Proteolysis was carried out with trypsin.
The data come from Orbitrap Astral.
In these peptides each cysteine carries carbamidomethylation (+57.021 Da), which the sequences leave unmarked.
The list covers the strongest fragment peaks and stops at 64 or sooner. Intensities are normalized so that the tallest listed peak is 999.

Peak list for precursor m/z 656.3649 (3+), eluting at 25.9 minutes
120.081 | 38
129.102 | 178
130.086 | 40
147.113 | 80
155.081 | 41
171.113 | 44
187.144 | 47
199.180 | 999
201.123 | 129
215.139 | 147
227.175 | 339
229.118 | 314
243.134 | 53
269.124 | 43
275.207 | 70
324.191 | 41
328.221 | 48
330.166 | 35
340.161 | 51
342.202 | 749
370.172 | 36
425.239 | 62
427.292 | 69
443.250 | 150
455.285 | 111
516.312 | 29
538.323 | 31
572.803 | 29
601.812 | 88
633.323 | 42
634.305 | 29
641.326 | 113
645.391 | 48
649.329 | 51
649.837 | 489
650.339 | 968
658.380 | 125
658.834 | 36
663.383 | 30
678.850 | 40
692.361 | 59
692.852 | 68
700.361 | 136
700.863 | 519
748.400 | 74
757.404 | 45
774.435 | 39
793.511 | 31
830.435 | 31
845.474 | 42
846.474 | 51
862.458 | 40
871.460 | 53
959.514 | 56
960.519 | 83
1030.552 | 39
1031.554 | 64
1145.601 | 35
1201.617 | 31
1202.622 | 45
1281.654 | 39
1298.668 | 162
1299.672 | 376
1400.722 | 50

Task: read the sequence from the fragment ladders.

Taking the precursor at m/z 656.3649 with its charge of 3+, we get a neutral mass of 1966.073 Da.

With water plus a proton (19.018) as the starting point, the y ladder from the C-terminus reads:
y1 147.113: +128.095 = K
y2 275.207: +128.094 = K
y? 645.391: +370.184 = a gap that this step does not resolve
y? 774.435: +129.044 = E
y? 845.474: +71.039 = A
y? 959.514: +114.040 = N
y? 1030.552: +71.038 = A
y? 1201.617: +171.065 = perhaps G + N (order unknown)
y? 1298.668: +97.051 = P
How far from the last y ion to MH+? 668.41 = a gap that this step does not resolve

b series, read from the N-terminus, beginning at a proton (1.007):
b2 227.175: +226.168 = perhaps L/I + L/I
b3 342.202: +115.027 = D
b4 455.285: +113.083 = L/I

Between the cleavages of b 455.285 and y 1298.668, by the precursor mass: 214.13 = perhaps L/I + T (order unknown)

Putting the steps together: [226.168 Da]DL[214.13 Da]P[171.065 Da]ANAE[370.184 Da]KK. This is not a full sequence. L stands for leucine or isoleucine, which have the same mass.

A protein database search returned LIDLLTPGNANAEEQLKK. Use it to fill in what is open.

- LI: calculated 226.168, observed 226.168
- LT: calculated 214.132, observed 214.13
- GN: calculated 171.064, observed 171.065
- EQL: calculated 370.185, observed 370.184
Peptide mass: 1966.074 Da (calculated).

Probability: 0.99
Fragment ions:
129.102 → y1-H2O
130.086 → y1-NH3
147.113 → y1
155.081 → int. PG
187.144 → int. LT-CO
199.180 → a2
201.123 → int. ID-CO
215.139 → int. LT
227.175 → b2
229.118 → int. ID
269.124 → int. PGN
275.207 → y2
324.191 → b3-H2O
328.221 → int. LLT
340.161 → int. PGNA
342.202 → b3
370.172 → int. TPGN
427.292 → a4
443.250 → int. DLLT
455.285 → b4
572.803 → y10++
641.326 → y12-NH3++
645.391 → y5
649.837 → y12++
700.361 → y13++
757.404 → y6-NH3
774.435 → y6
845.474 → y7
959.514 → y8
1030.552 → y9
1201.617 → y11
1202.622 → y11 isotope
1298.668 → y12